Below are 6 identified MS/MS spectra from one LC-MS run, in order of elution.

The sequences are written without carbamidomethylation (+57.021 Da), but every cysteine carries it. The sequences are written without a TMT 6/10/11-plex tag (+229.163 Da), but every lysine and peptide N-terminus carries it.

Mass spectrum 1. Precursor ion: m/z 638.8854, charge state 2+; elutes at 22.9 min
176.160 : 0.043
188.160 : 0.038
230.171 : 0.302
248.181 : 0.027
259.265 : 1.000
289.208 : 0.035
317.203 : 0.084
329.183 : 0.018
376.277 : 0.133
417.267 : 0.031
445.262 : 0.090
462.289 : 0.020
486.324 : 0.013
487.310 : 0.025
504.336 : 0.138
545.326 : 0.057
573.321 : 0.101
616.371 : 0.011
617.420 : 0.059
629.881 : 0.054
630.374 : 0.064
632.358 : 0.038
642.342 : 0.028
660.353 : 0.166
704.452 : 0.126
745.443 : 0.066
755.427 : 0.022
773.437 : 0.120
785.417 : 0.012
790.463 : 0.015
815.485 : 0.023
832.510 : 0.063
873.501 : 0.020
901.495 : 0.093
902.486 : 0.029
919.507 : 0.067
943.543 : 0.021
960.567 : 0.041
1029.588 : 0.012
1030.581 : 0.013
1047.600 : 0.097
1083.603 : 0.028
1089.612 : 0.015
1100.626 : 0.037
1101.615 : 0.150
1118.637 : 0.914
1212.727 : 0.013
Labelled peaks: 376.277 is y1+ +K, 504.336 is y2+ +Q, 617.420 is y3+ +I, 704.452 is y4+ +S, 832.510 is y5+ +Q, 960.567 is y6+ +Q, 317.203 is b1+ +S, 445.262 is b2+ +Q, 573.321 is b3+ +Q, 660.353 is b4+ +S, 773.437 is b5+ +I, 901.495 is b6+ +Q, 486.324 is y2-H2O+, 487.310 is y2-NH3+, 815.485 is y5-NH3+, 943.543 is y6-NH3+, 642.342 is b4-H2O+, 755.427 is b5-H2O+, 289.208 is a1+, 417.267 is a2+, 545.326 is a3+, 632.358 is a4+, 745.443 is a5+, 873.501 is a6+, 629.881 is prec-H2O++, 630.374 is prec-NH3++, 329.183 is internal QSI, 230.171 is tag ion
Best match: SQQSIQK (prob. 99%)
Modifications: only the fixed ones
Elemental formula: C49[13C]8H99N13[15N]2O17
Theoretical neutral mass: 1275.7552 Da
Backbone bonds with an ion: 6 of 6
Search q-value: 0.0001
Neutral mass: 1275.756 Da

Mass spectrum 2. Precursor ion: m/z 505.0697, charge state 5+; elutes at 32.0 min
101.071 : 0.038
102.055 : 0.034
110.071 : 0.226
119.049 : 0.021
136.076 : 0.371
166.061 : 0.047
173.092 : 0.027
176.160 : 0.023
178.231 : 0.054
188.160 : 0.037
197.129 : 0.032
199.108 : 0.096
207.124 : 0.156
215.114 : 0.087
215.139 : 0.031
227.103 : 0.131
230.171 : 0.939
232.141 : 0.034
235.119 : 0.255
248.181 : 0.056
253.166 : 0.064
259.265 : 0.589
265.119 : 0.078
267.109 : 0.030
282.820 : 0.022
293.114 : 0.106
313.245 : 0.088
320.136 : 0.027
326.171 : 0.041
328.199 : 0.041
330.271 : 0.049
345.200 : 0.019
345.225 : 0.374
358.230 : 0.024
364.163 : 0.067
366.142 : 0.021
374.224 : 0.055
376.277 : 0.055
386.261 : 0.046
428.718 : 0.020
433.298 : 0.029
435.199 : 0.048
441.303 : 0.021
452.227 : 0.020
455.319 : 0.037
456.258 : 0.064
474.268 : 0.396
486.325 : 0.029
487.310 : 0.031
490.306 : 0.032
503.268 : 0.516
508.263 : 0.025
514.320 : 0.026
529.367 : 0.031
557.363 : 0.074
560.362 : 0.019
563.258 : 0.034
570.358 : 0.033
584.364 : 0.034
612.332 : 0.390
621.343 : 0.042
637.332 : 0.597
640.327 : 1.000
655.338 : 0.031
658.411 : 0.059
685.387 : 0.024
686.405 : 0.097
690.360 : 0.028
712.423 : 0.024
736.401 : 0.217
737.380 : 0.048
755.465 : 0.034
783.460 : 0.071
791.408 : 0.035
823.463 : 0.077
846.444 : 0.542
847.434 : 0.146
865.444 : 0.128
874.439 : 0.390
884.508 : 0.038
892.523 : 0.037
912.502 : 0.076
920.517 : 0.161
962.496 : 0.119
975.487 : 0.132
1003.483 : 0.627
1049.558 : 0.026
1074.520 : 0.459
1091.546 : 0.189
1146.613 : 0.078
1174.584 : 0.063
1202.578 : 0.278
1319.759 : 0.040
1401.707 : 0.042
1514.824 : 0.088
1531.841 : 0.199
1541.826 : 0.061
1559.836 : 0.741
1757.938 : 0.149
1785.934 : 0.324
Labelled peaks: 232.141 is y2+ +RG, 345.225 is y3+ +L, 474.268 is y4+ +E, 637.332 is y5+ +Y, 736.401 is y6+ +V, 865.444 is y7+ +E, 962.496 is y8+ +P, 1319.759 is y9+ +K, 374.224 is b2+ +GS, 503.268 is b3+ +E, 640.327 is b4+ +H, 737.380 is b5+ +P, 874.439 is b6+ +H, 1003.483 is b7+ +E, 1074.520 is b8+ +A, 1202.578 is b9+ +Q, 1559.836 is b10+ +K, 1785.934 is b12+ +PE, 215.114 is y2-NH3+, 328.199 is y3-NH3+, 456.258 is y4-H2O+, 847.434 is y7-H2O+, 428.718 is b6-H2O++, 1541.826 is b10-H2O+, 612.332 is a4+, 846.444 is a6+, 975.487 is a7+, 1174.584 is a9+, 1531.841 is a10+, 1757.938 is a12+, 199.108 is internal PE-CO, 207.124 is internal HP-CO, 227.103 is internal PE, 235.119 is internal HP, 265.119 is internal YE-CO, 267.109 is internal EH, 293.114 is internal YE, 326.171 is internal PEV, 364.163 is internal EHP, 435.199 is internal PHEA, 455.319 is internal KP, 486.325 is internal QK, 557.363 is internal AQK, 563.258 is internal PHEAQ, 584.364 is internal KPE, 686.405 is internal EAQK, 712.423 is internal QKPE, 920.517 is internal PHEAQK, 101.071 is Imm-Q, 102.055 is Imm-E, 110.071 is Imm-H, 136.076 is Imm-Y, 230.171 is tag ion
Best match: GSEHPHEAQKPEVYELRG (prob. 99%)
Modifications: only the fixed ones
Elemental formula: C105[13C]8H175N29[15N]2O34
Theoretical neutral mass: 2520.3127 Da
Backbone bonds with an ion: 15 of 17
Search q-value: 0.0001
Neutral mass: 2520.312 Da

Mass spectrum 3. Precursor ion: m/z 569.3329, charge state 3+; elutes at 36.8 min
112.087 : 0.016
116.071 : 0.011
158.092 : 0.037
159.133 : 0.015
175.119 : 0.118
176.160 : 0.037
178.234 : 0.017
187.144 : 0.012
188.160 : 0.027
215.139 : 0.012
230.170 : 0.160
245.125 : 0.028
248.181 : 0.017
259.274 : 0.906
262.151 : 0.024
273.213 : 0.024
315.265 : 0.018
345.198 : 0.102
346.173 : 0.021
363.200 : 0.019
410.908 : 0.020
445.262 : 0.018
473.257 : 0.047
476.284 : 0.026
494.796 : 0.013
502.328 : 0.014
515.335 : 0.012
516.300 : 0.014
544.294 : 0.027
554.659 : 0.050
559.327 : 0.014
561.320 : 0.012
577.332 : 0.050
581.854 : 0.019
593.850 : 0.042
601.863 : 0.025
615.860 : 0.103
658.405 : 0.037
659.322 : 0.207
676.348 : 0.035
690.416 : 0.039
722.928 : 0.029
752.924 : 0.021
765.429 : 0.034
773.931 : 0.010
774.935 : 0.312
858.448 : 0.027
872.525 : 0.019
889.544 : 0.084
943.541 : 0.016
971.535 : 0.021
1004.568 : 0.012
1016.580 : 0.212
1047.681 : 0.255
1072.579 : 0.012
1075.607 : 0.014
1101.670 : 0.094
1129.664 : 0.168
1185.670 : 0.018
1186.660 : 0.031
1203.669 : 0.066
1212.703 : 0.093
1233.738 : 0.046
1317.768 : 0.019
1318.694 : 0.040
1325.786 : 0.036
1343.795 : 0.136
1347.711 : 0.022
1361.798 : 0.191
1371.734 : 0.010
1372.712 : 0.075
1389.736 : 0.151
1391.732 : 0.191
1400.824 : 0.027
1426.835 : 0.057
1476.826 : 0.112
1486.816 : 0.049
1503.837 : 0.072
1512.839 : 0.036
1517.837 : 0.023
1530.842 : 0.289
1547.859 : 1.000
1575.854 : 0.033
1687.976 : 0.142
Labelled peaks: 175.119 is y1+ +R, 262.151 is y2+ +S, 363.200 is y3+ +T, 476.284 is y4+ +L, 577.332 is y5+ +T, 690.416 is y6+ +I, 1047.681 is y7+ +K, 581.854 is y8++ +D, 1233.738 is y9+ +A, 1361.798 is y10+ +Q, 345.198 is b1+ +D, 473.257 is b2+ +Q, 544.294 is b3+ +A, 659.322 is b4+ +D, 1016.580 is b5+ +K, 1129.664 is b6+ +I, 615.860 is b7++ +T, 1343.795 is b8+ +L, 722.928 is b9++ +T, 158.092 is y1-NH3+, 245.125 is y2-NH3+, 346.173 is y3-NH3+, 515.335 is y7-H2O++, 1212.703 is b7-H2O+, 1325.786 is b8-H2O+, 1426.835 is b9-H2O+, 445.262 is a2+, 516.300 is a3+, 1101.670 is a6+, 112.087 is Imm-R-NH3, 230.170 is tag ion
Best match: DQADKITLTSR (prob. 99%)
Modifications: only the fixed ones
Elemental formula: C67[13C]8H130N18[15N]2O24
Theoretical neutral mass: 1704.9776 Da
Backbone bonds with an ion: 10 of 10
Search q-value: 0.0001
Neutral mass: 1704.977 Da

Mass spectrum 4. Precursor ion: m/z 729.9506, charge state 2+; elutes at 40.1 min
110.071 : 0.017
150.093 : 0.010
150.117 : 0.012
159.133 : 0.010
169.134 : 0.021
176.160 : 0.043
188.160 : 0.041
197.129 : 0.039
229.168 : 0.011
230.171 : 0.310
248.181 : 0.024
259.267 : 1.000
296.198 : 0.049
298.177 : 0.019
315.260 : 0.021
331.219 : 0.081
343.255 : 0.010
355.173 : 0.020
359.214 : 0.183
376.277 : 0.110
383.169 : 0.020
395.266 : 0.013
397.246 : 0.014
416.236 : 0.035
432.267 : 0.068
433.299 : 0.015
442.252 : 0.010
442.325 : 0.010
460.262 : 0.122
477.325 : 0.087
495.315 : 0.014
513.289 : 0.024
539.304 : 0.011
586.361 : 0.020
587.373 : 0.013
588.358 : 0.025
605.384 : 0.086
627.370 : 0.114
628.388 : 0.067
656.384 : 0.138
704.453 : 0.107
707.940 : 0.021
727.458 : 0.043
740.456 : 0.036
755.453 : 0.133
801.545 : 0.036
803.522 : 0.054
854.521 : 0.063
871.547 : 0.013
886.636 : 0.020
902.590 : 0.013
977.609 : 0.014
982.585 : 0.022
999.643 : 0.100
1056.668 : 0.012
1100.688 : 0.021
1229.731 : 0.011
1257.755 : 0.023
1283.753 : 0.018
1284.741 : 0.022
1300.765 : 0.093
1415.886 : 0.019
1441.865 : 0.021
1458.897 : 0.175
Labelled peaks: 376.277 is y1+ +K, 477.325 is y2+ +T, 605.384 is y3+ +Q, 704.453 is y4+ +V, 803.522 is y5+ +V, 902.590 is y6+ +V, 999.643 is y7+ +P, 1100.688 is y8+ +T, 359.214 is b1+ +E, 460.262 is b2+ +T, 656.384 is b4+ +PV, 755.453 is b5+ +V, 854.521 is b6+ +V, 982.585 is b7+ +Q, 587.373 is y3-H2O+, 588.358 is y3-NH3+, 442.252 is b2-H2O+, 539.304 is b3-H2O+, 331.219 is a1+, 432.267 is a2+, 628.388 is a4+, 727.458 is a5+, 1458.897 is prec+, 296.198 is internal PVV, 298.177 is internal TPV, 395.266 is internal PVVV, 397.246 is internal TPVV, 230.171 is tag ion
Best match: ETPVVVQTK (prob. 99%)
Modifications: only the fixed ones
Elemental formula: C60[13C]8H117N13[15N]2O19
Theoretical neutral mass: 1457.8859 Da
Backbone bonds with an ion: 8 of 8
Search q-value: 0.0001
Neutral mass: 1457.887 Da

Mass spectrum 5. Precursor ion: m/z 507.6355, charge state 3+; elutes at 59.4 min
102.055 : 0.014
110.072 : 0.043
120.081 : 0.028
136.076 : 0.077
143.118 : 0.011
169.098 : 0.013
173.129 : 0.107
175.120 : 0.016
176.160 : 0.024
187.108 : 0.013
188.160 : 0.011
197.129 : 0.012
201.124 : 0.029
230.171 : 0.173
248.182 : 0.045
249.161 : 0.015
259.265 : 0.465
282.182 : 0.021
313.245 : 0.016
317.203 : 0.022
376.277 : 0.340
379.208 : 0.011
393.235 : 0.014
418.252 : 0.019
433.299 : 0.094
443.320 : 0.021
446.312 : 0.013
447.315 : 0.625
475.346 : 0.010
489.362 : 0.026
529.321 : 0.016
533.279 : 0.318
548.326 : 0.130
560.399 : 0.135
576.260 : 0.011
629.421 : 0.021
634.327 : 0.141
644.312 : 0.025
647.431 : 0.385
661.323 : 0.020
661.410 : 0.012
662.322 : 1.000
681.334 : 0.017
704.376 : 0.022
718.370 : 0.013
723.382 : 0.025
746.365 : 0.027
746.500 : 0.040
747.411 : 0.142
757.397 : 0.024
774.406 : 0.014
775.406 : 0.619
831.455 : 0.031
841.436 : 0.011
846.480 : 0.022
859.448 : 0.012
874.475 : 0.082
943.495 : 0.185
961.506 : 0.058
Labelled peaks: 376.277 is y1+ +K, 447.315 is y2+ +A, 560.399 is y3+ +L, 647.431 is y4+ +S, 746.500 is y5+ +V, 317.203 is b1+ +S, 418.252 is b2+ +T, 533.279 is b3+ +D, 662.322 is b4+ +E, 775.406 is b5+ +L, 874.475 is b6+ +V, 961.506 is b7+ +S, 629.421 is y4-H2O+, 644.312 is b4-H2O+, 757.397 is b5-H2O+, 943.495 is b7-H2O+, 634.327 is a4+, 747.411 is a5+, 846.480 is a6+, 169.098 is internal VS-H2O, 173.129 is internal SL-CO, 187.108 is internal VS, 201.124 is internal SL, 102.055 is Imm-E, 230.171 is tag ion
Best match: STDELVSLAK (prob. 99%)
Modifications: only the fixed ones
Elemental formula: C61[13C]8H119N13[15N]2O22
Theoretical neutral mass: 1519.8863 Da
Backbone bonds with an ion: 9 of 9
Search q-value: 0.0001
Neutral mass: 1519.885 Da

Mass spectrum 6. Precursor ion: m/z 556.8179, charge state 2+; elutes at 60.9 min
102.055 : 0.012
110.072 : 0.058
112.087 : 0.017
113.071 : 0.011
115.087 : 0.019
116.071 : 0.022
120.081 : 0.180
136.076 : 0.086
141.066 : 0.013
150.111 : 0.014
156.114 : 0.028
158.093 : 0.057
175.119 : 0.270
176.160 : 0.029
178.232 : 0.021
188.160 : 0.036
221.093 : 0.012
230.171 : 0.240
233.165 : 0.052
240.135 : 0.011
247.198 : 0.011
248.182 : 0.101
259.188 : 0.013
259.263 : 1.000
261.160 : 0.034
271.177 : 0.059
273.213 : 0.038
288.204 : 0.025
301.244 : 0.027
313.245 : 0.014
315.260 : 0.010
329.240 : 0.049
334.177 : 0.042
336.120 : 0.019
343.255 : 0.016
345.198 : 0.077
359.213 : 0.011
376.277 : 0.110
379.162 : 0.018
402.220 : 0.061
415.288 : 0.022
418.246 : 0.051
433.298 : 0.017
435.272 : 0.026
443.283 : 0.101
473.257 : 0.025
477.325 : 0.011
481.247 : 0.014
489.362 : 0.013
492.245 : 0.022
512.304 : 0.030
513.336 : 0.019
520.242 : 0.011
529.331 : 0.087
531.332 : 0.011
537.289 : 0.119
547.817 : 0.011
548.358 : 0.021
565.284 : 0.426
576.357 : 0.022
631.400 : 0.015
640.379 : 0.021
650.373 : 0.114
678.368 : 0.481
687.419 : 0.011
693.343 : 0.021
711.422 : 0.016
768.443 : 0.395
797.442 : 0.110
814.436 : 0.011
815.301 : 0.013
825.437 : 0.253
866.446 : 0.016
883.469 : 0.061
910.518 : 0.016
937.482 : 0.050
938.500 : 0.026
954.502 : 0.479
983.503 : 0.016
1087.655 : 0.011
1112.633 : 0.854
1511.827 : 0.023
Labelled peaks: 175.119 is y1+ +R, 288.204 is y2+ +L, 435.272 is y3+ +F, 548.358 is y4+ +L, 711.422 is y5+ +Y, 768.443 is y6+ +G, 345.198 is b1+ +D, 402.220 is b2+ +G, 565.284 is b3+ +Y, 678.368 is b4+ +L, 825.437 is b5+ +F, 158.093 is y1-NH3+, 271.177 is y2-NH3+, 418.246 is y3-NH3+, 531.332 is y4-NH3+, 537.289 is a3+, 650.373 is a4+, 797.442 is a5+, 547.817 is prec-H2O++, 1112.633 is prec+, 334.177 is internal GYL, 481.247 is internal GYLF, 112.087 is Imm-R-NH3, 120.081 is Imm-F, 136.076 is Imm-Y, 230.171 is tag ion
Best match: DGYLFLR (prob. 99%)
Modifications: only the fixed ones
Elemental formula: C50[13C]4H82N11[15N]O13
Theoretical neutral mass: 1111.6229 Da
Backbone bonds with an ion: 6 of 6
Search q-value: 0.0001
Neutral mass: 1111.621 Da

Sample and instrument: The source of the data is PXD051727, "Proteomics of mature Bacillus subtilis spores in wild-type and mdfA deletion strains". Sample: Bacillus subtilis PY79. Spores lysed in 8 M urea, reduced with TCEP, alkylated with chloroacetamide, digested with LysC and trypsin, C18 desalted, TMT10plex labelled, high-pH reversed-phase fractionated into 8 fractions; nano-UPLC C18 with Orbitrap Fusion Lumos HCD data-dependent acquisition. Sample details: strain: PY79; material: mature spores; extract: high pH reversed-phase peptide fraction; fraction: 4. The digest was prepared with trypsin.